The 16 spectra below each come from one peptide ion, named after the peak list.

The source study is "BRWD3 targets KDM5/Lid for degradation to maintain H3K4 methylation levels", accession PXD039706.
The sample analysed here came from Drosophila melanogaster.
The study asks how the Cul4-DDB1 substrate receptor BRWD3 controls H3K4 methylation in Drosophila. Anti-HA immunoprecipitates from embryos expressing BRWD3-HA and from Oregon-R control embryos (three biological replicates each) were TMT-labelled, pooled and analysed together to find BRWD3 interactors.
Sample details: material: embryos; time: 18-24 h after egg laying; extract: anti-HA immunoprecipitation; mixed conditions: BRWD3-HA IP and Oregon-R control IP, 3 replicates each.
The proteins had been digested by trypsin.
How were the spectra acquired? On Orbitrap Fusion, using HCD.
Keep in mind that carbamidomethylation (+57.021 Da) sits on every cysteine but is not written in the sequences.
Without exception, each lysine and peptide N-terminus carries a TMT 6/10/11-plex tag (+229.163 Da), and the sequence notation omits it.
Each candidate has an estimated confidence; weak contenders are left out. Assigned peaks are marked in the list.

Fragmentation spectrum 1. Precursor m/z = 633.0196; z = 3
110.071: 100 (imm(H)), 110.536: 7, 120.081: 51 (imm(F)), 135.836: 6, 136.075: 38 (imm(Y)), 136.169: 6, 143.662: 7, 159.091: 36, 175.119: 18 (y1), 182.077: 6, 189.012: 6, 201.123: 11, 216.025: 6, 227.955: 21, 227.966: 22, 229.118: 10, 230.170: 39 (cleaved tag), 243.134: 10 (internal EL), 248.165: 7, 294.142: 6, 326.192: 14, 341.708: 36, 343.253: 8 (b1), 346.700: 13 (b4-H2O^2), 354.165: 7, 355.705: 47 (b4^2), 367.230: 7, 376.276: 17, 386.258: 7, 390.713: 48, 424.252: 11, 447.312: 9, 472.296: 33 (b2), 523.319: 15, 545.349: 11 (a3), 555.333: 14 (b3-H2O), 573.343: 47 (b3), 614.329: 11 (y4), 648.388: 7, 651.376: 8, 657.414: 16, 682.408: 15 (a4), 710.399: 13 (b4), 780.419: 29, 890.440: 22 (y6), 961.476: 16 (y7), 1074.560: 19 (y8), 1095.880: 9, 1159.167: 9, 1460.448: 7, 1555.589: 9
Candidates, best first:
1. IETHLLAFELYYR, secure
PTMs: only the fixed ones; Chemical formula: C88[13C]4H138N19[15N]O23; Mass error: +1.1 ppm; Share of listed intensity explained: 55%; Bond coverage: 9 of 12; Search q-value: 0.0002; From protein: N(Alpha)-acetyltransferase 15/16, isoform A (Naa15-16, Q9VWI2); Observed mass: 1896.037 Da; Order taken from the database: F8-E9, L10-Y12

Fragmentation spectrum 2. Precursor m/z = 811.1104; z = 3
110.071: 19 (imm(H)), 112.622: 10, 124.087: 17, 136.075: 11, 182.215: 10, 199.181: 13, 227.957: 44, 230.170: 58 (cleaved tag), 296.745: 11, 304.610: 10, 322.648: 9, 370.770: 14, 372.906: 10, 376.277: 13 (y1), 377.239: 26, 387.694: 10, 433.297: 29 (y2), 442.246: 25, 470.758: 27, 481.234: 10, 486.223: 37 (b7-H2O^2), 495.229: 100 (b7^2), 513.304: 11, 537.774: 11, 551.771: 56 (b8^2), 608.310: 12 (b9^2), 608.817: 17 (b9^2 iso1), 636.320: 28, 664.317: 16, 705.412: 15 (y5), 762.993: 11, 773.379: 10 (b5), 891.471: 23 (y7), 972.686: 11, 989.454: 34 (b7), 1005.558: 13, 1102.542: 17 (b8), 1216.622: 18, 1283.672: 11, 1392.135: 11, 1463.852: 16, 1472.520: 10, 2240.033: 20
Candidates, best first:
1. GHFSDSEILVLLGENGTGK, probable
PTMs: only the fixed ones; Chemical formula: C102[13C]8H177N25[15N]2O34; Mass error: -2.7 ppm; Share of listed intensity explained: 50%; Bond coverage: 8 of 18; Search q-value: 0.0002; From protein: Protein Pixie (pix, Q9VSS1); Observed mass: 2430.309 Da; Order taken from the database: G1-D5, S6-E7, V10-L12, G13-E14, N15-T17

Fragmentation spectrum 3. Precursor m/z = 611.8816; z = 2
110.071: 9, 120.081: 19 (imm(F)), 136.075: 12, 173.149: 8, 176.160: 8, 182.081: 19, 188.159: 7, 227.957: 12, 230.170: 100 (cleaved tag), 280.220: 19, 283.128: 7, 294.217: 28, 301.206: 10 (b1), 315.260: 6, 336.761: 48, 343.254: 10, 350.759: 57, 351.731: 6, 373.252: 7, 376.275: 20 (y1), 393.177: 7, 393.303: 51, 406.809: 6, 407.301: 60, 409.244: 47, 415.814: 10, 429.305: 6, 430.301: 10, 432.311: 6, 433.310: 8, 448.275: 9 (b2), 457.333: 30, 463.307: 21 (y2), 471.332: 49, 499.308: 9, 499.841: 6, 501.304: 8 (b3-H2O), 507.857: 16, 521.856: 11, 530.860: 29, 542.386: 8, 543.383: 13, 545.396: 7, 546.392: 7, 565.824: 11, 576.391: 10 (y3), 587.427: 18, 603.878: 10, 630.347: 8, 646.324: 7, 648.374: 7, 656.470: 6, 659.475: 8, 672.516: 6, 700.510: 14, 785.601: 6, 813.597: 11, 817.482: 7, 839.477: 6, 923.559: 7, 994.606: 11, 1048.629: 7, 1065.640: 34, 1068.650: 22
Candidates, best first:
1. AFAGAISK, probable
PTMs: only the fixed ones; Chemical formula: C51[13C]8H97N11[15N]2O14; Mass error: -0.0 ppm; Share of listed intensity explained: 19%; Bond coverage: 5 of 7; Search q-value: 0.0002; From protein: Cytochrome b-c1 complex subunit 8 (UQCR-Q, Q9VVH5); Observed mass: 1221.749 Da; Order taken from the database: A3-A5

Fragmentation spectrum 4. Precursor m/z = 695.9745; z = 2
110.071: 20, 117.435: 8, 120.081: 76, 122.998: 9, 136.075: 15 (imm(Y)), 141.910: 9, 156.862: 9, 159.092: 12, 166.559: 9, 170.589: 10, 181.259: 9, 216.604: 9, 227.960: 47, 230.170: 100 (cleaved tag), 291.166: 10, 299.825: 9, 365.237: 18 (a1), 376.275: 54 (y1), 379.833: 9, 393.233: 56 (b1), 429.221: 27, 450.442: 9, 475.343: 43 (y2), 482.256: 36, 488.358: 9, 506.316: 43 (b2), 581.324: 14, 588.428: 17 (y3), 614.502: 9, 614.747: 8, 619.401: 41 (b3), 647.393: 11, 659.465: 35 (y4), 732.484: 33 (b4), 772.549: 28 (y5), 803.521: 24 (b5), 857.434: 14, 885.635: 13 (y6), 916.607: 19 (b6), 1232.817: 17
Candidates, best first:
1. YLILAIVK, secure
PTMs: only the fixed ones; Chemical formula: C63[13C]8H121N11[15N]2O14; Mass error: -1.5 ppm; Share of listed intensity explained: 57%; Bond coverage: 7 of 7; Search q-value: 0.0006; Observed mass: 1389.934 Da; Order taken from the database: none

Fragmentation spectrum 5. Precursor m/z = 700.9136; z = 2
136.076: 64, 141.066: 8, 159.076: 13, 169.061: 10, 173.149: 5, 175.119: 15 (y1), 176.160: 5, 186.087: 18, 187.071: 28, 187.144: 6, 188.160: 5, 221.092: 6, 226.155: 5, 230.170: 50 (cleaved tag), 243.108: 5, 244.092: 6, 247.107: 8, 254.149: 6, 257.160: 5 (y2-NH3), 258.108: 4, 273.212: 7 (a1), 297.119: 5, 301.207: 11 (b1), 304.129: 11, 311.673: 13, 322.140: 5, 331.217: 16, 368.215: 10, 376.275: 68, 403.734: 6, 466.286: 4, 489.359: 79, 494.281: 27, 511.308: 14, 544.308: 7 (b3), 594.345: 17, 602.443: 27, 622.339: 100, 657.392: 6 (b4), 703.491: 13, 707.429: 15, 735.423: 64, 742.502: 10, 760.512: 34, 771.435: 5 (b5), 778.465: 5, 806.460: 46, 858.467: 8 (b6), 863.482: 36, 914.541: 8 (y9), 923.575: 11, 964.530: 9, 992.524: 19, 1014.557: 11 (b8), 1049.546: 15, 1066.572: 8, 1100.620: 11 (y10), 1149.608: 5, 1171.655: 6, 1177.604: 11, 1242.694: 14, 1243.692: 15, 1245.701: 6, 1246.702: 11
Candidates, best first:
1. AWGINSVGIVR, probable
PTMs: only the fixed ones; Chemical formula: C61[13C]4H106N17[15N]O16; Mass error: -0.9 ppm; Share of listed intensity explained: 13%; Bond coverage: 8 of 10; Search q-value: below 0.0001; Observed mass: 1399.813 Da; Order taken from the database: V7-G8, I9-V10

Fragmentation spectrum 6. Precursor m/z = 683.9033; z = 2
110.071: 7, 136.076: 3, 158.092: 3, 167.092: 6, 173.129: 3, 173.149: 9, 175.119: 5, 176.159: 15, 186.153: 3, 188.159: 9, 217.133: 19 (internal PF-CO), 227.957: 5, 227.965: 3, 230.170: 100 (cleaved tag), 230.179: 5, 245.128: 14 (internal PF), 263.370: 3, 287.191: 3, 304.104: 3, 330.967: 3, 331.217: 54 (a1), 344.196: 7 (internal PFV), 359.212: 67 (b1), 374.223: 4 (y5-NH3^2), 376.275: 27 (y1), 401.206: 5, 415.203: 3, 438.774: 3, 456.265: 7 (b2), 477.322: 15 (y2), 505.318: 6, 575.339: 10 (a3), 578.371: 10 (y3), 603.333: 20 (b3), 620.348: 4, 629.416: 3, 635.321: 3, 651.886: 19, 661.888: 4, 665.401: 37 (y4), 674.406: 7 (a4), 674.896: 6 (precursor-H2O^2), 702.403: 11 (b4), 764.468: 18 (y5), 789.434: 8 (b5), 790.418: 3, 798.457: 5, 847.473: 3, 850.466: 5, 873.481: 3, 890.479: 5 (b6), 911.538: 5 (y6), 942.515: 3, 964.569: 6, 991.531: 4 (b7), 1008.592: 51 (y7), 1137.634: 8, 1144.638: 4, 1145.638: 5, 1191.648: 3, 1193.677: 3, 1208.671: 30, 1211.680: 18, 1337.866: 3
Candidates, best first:
1. EPFVSTTK, secure
PTMs: only the fixed ones; Chemical formula: C57[13C]8H105N11[15N]2O18; Mass error: +0.8 ppm; Share of listed intensity explained: 68%; Bond coverage: 7 of 7; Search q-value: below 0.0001; Observed mass: 1365.792 Da; Order taken from the database: none

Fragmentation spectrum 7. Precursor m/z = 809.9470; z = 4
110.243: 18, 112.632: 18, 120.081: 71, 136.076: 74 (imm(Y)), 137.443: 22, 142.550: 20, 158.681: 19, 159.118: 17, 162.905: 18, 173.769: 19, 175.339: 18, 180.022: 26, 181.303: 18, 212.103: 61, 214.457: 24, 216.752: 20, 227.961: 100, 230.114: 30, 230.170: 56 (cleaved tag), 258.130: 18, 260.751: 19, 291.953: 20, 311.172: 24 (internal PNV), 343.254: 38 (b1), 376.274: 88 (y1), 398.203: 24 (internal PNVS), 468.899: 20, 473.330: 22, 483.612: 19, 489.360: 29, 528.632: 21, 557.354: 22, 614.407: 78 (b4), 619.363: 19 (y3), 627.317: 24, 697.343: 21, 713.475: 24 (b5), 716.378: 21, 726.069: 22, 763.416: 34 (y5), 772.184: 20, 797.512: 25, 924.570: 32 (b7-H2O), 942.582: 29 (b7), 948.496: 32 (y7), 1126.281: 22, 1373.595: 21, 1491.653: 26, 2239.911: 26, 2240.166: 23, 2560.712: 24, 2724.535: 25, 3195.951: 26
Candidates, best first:
1. ILASVTQLPNVSTQILSMYGQGSNEK, probable
PTMs: only the fixed ones; Chemical formula: C136[13C]8H240N34[15N]2O45S; Mass error: +1.9 ppm; Share of listed intensity explained: 35%; Bond coverage: 8 of 25; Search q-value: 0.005; From protein: Nuclear pore complex protein Nup205 (Nup205, Q8IQV9); Observed mass: 3235.759 Da; Order taken from the database: L2-S4, T6-Q7, L8-Y19, G20-Q21, G22-S23, N24-E25

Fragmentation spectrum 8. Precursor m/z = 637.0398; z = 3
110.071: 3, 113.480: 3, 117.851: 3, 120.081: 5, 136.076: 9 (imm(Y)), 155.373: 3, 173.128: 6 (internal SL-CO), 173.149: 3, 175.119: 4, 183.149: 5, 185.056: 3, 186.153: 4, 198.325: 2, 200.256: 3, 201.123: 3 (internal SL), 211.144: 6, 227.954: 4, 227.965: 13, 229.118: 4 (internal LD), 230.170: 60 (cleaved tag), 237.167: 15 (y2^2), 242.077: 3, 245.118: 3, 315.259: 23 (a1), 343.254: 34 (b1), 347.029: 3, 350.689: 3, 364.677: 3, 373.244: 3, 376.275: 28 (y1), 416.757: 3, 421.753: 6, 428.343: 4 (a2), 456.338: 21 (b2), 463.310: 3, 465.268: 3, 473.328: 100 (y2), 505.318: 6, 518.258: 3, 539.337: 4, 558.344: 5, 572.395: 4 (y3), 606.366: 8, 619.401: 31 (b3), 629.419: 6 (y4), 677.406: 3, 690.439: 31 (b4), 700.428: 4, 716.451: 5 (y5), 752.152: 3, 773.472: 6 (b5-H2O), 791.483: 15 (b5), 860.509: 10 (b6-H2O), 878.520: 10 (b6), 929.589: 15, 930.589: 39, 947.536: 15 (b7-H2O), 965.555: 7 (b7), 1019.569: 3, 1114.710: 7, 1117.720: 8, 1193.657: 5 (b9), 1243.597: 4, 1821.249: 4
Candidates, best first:
1. LIYATSSLDSGVPK, secure
PTMs: only the fixed ones; Chemical formula: C81[13C]8H147N17[15N]2O26; Mass error: +0.1 ppm; Share of listed intensity explained: 68%; Bond coverage: 12 of 13; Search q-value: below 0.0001; Observed mass: 1908.098 Da; Order taken from the database: L8-D9

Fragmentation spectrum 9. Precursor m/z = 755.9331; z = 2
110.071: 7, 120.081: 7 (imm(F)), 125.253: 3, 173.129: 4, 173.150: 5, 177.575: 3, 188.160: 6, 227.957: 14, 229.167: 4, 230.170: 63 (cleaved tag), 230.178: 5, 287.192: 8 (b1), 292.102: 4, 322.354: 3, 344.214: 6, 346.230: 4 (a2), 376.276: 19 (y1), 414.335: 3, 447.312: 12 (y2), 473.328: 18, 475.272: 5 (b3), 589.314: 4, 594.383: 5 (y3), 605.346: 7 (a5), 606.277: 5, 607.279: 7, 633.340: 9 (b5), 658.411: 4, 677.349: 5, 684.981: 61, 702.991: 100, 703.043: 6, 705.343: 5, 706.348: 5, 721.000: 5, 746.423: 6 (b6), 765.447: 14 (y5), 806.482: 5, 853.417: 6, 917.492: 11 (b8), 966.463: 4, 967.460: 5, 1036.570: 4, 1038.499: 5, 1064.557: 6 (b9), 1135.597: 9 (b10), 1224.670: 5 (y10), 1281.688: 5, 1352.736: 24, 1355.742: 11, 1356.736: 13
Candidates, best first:
1. GSTGTLGNFAK, secure
PTMs: only the fixed ones; Chemical formula: C61[13C]8H113N15[15N]2O20; Mass error: -2.7 ppm; Share of listed intensity explained: 34%; Bond coverage: 7 of 10; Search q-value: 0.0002; From protein: Small ribosomal subunit protein uS5 (RpS2, P31009); Observed mass: 1509.852 Da; Order taken from the database: S2-T3, G4-T5, G7-N8

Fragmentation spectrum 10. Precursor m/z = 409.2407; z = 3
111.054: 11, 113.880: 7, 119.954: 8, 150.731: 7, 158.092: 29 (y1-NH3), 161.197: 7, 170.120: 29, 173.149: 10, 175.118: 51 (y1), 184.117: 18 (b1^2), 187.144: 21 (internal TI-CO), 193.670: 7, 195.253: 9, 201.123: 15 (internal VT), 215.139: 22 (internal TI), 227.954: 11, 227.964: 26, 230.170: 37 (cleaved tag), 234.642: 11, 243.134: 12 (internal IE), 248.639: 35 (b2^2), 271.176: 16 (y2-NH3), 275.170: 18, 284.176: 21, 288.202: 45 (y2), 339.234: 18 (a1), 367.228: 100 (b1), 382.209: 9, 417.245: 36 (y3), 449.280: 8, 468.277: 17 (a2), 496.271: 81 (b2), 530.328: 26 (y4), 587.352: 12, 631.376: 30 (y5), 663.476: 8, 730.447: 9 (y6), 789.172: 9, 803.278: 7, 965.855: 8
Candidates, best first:
1. HEVTIELR, secure
PTMs: only the fixed ones; Chemical formula: C51[13C]4H93N14[15N]O16; Mass error: -2.2 ppm; Share of listed intensity explained: 72%; Bond coverage: 7 of 7; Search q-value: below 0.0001; From protein: Importin subunit alpha (Pen, P52295); Observed mass: 1224.700 Da; Order taken from the database: none

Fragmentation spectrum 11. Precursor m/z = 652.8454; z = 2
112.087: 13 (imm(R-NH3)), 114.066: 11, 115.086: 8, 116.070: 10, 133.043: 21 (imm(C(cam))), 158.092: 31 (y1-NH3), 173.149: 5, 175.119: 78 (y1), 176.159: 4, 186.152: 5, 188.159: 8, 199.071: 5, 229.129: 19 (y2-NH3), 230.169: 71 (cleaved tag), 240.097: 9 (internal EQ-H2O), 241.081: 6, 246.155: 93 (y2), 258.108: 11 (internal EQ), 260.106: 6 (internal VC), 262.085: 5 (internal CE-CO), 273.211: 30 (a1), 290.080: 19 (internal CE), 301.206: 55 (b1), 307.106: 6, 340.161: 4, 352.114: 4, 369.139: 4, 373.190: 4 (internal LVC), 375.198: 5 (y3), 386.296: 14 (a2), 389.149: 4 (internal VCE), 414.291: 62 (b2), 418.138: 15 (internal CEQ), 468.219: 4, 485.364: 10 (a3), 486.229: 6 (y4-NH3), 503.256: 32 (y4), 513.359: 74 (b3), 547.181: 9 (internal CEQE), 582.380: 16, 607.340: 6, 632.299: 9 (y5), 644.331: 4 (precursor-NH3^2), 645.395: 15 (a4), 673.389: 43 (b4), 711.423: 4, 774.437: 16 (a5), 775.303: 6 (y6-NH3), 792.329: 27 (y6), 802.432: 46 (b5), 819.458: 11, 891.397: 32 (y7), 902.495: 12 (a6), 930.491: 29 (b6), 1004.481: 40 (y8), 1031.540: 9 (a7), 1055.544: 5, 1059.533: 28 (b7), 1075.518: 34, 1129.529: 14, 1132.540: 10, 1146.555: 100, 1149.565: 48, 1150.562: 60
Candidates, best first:
1. ALVCEQEAR, secure
PTMs: only the fixed ones; Chemical formula: C51[13C]4H94N15[15N]O18S; Mass error: +0.4 ppm; Share of listed intensity explained: 72%; Bond coverage: 8 of 8; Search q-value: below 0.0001; Observed mass: 1303.676 Da; Order taken from the database: none

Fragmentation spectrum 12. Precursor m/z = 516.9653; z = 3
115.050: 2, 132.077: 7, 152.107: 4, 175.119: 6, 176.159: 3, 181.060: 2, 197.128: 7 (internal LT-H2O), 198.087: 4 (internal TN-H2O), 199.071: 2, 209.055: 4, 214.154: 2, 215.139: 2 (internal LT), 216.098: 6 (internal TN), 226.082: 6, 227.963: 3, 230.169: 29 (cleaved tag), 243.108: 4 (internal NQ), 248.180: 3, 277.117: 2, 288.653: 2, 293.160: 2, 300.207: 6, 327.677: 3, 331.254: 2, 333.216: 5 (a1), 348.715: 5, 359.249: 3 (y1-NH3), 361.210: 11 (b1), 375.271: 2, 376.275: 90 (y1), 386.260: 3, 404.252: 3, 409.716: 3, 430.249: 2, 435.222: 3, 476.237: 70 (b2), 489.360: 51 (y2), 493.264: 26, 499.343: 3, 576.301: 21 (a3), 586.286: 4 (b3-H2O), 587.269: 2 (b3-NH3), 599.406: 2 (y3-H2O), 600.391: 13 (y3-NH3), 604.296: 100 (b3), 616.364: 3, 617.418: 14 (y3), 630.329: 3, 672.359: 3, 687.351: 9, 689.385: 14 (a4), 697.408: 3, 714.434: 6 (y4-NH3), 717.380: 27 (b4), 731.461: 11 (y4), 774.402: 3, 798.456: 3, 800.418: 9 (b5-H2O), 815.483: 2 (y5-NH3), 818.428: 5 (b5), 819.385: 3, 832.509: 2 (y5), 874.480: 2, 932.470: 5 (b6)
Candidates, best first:
1. MDQLTNQLK, secure
PTMs: only the fixed ones; Chemical formula: C61[13C]8H119N15[15N]2O20S; Mass error: -0.4 ppm; Share of listed intensity explained: 78%; Bond coverage: 8 of 8; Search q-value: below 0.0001; From protein: Tropomyosin-2 (Tm2, P09491); Observed mass: 1547.874 Da; Order taken from the database: none

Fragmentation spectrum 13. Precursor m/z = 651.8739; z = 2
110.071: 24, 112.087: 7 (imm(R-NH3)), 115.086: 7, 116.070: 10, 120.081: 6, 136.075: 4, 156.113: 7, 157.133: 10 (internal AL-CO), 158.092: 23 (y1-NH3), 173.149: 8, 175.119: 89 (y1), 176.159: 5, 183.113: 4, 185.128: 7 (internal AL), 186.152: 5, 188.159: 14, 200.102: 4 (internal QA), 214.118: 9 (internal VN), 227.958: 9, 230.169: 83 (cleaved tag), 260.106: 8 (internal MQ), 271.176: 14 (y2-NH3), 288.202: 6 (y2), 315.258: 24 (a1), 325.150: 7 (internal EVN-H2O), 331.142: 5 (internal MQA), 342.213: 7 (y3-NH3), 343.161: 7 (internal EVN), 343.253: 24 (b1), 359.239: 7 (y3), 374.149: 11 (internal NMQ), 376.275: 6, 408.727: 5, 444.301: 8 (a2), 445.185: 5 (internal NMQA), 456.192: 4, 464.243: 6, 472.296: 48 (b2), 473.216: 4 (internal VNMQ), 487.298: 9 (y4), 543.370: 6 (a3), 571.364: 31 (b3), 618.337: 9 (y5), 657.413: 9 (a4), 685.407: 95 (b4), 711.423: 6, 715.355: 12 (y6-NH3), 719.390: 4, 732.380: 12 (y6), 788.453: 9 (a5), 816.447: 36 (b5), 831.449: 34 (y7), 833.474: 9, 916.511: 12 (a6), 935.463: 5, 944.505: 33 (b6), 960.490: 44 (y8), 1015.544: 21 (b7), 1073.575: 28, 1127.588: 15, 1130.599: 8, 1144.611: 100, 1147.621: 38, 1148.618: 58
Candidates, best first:
1. LEVNMQALR, secure
PTMs: only the fixed ones; Chemical formula: C53[13C]4H100N15[15N]O16S; Mass error: +0.3 ppm; Share of listed intensity explained: 67%; Bond coverage: 8 of 8; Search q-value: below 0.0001; From protein: Myosin heavy chain, non-muscle (zip, Q99323); Observed mass: 1301.733 Da; Order taken from the database: none

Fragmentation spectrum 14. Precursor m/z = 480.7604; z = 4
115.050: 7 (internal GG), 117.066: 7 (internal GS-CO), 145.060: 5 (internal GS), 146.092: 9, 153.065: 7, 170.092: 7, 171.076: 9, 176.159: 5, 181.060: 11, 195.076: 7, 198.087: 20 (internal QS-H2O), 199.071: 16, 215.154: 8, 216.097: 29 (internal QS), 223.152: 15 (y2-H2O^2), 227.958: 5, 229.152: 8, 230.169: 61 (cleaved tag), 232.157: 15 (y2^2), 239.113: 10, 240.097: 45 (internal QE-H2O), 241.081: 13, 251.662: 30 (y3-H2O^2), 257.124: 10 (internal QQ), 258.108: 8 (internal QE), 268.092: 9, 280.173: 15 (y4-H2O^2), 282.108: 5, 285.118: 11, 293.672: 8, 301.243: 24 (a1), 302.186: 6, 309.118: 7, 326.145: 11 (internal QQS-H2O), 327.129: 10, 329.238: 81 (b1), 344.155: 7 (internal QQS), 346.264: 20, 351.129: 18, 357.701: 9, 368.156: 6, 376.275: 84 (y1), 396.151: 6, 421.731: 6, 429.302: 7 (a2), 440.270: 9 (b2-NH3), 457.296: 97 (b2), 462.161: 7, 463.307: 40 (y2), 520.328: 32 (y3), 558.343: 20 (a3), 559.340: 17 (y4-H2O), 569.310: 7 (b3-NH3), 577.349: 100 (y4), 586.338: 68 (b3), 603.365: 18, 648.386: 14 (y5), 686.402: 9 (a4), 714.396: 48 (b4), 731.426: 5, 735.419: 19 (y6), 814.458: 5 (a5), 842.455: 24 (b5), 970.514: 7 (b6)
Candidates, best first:
1. VQEQQQSQSAGGSK, secure
PTMs: only the fixed ones; Chemical formula: C73[13C]8H136N22[15N]2O29; Mass error: +0.6 ppm; Share of listed intensity explained: 79%; Bond coverage: 12 of 13; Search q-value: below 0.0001; From protein: LD38046p (Ipod, Q9W2X1); Observed mass: 1919.012 Da; Order taken from the database: S7-Q8

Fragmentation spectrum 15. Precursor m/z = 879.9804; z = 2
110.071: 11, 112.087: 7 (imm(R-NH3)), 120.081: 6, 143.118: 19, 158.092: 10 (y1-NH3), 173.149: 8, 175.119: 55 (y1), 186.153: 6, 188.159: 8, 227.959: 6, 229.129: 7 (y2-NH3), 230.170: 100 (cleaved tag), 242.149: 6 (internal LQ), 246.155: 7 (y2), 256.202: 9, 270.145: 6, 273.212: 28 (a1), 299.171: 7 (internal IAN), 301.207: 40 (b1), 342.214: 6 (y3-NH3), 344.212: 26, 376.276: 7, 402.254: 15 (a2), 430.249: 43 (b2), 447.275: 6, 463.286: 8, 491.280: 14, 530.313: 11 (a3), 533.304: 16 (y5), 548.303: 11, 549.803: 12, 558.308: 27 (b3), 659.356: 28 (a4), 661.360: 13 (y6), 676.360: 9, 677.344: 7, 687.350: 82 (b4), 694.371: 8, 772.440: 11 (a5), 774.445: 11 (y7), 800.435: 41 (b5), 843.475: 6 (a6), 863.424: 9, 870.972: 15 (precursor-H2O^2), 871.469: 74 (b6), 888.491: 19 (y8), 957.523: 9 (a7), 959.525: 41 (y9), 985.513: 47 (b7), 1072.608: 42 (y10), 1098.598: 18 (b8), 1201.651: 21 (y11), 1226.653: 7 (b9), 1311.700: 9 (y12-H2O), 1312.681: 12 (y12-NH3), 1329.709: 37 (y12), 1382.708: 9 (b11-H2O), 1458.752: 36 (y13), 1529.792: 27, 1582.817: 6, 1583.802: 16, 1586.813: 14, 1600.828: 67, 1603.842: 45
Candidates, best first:
1. AEQEIANLQSSLAR, secure
PTMs: only the fixed ones; Chemical formula: C71[13C]4H128N21[15N]O26; Mass error: -0.7 ppm; Share of listed intensity explained: 72%; Bond coverage: 11 of 13; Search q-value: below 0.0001; From protein: LD07988p (Dmel\CG8578, Q9VXN3); Observed mass: 1757.946 Da; Order taken from the database: S10-L12

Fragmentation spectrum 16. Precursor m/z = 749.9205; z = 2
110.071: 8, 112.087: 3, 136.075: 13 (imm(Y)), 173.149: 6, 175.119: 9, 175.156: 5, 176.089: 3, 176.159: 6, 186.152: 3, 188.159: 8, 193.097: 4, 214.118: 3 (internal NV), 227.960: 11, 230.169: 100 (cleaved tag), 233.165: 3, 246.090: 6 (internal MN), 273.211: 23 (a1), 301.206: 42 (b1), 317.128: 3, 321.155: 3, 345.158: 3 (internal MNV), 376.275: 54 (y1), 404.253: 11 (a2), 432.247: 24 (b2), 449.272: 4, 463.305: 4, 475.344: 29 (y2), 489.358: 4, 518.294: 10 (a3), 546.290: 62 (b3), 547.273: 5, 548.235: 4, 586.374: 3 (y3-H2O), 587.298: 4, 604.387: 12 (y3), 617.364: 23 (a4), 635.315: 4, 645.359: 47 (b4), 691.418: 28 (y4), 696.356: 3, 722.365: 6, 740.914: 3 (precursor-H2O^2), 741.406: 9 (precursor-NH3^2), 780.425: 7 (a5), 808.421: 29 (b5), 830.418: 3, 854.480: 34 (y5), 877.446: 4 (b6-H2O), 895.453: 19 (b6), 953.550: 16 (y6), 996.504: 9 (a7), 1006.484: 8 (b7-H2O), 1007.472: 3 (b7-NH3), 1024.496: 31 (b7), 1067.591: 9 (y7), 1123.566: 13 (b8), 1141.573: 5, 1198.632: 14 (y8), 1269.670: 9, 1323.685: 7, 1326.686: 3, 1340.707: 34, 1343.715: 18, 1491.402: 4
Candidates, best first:
1. AMNVYSEVK, secure
PTMs: only the fixed ones; Chemical formula: C61[13C]8H113N13[15N]2O19S; Mass error: -0.2 ppm; Share of listed intensity explained: 78%; Bond coverage: 8 of 8; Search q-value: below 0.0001; From protein: ATP synthase subunit b, mitochondrial (ATPsynB, Q94516); Observed mass: 1497.826 Da; Order taken from the database: none